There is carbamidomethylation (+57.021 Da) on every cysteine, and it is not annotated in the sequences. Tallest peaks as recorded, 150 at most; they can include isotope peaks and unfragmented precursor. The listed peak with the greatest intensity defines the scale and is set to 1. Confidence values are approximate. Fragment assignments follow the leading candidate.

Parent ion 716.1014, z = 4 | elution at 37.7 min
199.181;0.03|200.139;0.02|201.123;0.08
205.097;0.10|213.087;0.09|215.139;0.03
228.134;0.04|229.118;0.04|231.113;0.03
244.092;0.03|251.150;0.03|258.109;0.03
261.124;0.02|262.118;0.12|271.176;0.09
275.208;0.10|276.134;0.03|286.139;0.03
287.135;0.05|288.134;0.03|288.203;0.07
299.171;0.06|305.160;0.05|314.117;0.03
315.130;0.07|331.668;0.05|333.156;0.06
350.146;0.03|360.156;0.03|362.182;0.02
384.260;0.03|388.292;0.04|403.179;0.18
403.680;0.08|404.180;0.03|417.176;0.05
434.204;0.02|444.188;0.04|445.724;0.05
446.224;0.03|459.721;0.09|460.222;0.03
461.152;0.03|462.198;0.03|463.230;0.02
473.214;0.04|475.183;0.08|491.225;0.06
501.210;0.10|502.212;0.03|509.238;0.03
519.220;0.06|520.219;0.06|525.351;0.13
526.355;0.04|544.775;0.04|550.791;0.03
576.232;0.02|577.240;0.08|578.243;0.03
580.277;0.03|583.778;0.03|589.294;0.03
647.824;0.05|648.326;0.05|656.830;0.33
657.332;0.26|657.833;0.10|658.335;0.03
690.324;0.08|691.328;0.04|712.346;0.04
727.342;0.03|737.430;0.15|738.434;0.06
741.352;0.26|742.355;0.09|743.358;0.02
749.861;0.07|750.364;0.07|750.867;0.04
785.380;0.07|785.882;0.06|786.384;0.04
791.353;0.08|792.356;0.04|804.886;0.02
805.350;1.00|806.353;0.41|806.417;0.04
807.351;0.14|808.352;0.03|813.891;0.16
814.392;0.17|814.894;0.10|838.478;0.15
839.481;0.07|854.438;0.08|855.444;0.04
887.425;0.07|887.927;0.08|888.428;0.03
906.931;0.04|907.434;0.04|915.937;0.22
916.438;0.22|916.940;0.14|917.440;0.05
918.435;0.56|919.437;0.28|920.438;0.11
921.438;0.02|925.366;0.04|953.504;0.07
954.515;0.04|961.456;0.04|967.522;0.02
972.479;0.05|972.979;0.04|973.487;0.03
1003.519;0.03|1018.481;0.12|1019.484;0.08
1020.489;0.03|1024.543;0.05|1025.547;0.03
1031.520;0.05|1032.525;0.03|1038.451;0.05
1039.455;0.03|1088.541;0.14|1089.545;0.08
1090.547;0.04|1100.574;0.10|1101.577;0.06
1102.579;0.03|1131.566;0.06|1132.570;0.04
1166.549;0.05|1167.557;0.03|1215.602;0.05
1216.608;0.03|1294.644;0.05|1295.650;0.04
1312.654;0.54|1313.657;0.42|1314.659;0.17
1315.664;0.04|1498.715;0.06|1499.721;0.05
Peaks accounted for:
  805.350 b7
  918.435 b8
  1312.654 y11
  1313.657 y11 isotope
  806.353 b7 isotope
  656.830 y11 2+
  919.437 b8 isotope
  657.332 y11 2+ isotope
  741.352 y13-NH3 2+
  915.937 y17 2+
  916.438 y17 2+ isotope
  403.179 b7 2+
  814.392 y15 2+ isotope
  1314.659 y11 2nd isotope
  813.891 y15 2+
  737.430 y6
  838.478 y7
  1088.541 b10
  807.351 b7 2nd isotope
  916.940 y17 2+ 2nd isotope
  525.351 y4
  262.118 int(GFG)
  920.438 b8 2nd isotope
  275.208 y2
  1100.574 y9
  657.833 y11 2+ 2nd isotope
  814.894 y15 2+ 2nd isotope
  205.097 int(GF)
  459.721 b8 2+
  213.087 int(PD)
  475.183 int(PDFD)
  577.240 b5
  854.438 b8-CH4SO
  403.680 b7 2+ isotope
  201.123 int(ID-CO)
  690.324 b6
  1089.545 b10 isotope
  887.927 y16 2+ isotope
  749.861 y13 2+
  953.504 y8
  785.380 y14 2+
  887.425 y16 2+
  839.481 y7 isotope
  315.130 int(GAGE)
  750.364 y13 2+ isotope
  785.882 y14 2+ isotope
  333.156 int(GFGA)
  1498.715 y13
  1101.577 y9 isotope
  738.434 y6 isotope
  1294.644 y11-H2O
  917.440 y17 2+ 3rd isotope
  1215.602 y10
  648.326 y11-H2O 2+ isotope
  1031.520 b9
  1024.543 b10-CH4SO
  1499.721 y13 isotope
  647.824 y11-H2O 2+
  972.479 y18 2+
  1315.664 y11 3rd isotope
  972.979 y18 2+ isotope
  229.118 int(ID)
  855.444 b8-CH4SO isotope
  1090.547 b10 2nd isotope
  1295.650 y11-H2O isotope
  907.434 y17-H2O 2+ isotope
  750.867 y13 2+ 2nd isotope
  954.515 y8 isotope
  691.328 b6 isotope
  906.931 y17-H2O 2+
  526.355 y4 isotope
  712.346 y12-H2O 2+
  388.292 y3
  544.775 b10 2+
  786.384 y14 2+ 2nd isotope
  973.487 y18 2+ 2nd isotope
  808.352 b7 3rd isotope
  360.156 int(PDF)
  1102.579 y9 2nd isotope
  258.109 int(AGE)
  550.791 y9 2+
  1216.608 y10 isotope
  1003.519 a9
  578.243 b5 isotope
  251.150 int(HI)
  1025.547 b10-CH4SO isotope
  658.335 y11 2+ 3rd isotope
  404.180 b7 2+ 2nd isotope
  286.139 int(GID)
  888.428 y16 2+ 2nd isotope
  460.222 b8 2+ isotope
  350.146 int(PDH)
  1032.525 b9 isotope
  276.134 int(FGA)
  463.230 int(PDHI)
  921.438 b8 3rd isotope
  804.886 y15-H2O 2+
  576.232 int(PDFDT)
  967.522 b9-CH4SO
Interpretation: M[Oxidation]RSEGIDIIGFGAGEPDFDTPDHIKK (very high, 99%)
Modified residues: oxidation on M1
Elemental formula: C125H193N33O42S
Monoisotopic mass: 2860.3702 Da
Precursor error: +2.2 ppm
Matched intensity: 82%
Cleavages seen: 18 of 25
Protein match: Aminotransferase (Cthe_0755, A3DDG1)
Residues: 25-50
Neutral mass: 2860.376 Da

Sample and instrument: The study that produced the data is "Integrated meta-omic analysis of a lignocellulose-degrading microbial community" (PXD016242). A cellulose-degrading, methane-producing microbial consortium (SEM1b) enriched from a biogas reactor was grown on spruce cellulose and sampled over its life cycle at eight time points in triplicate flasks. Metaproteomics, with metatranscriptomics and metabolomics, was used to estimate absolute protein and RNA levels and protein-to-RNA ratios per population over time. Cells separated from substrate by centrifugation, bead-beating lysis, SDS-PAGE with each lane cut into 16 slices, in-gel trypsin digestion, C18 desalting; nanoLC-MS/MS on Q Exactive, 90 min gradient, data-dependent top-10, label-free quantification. Conditions of this sample: organism: SEM1b microbial consortium (Ruminiclostridium thermocellum, Coprothermobacter proteolyticus, Methanothermobacter thermautotrophicus and others); material: cells from culture; medium: spruce cellulose medium; time: 23 h. Peptides were generated by digestion with trypsin. Instrument used: Q Exactive. Fragmentation used: HCD.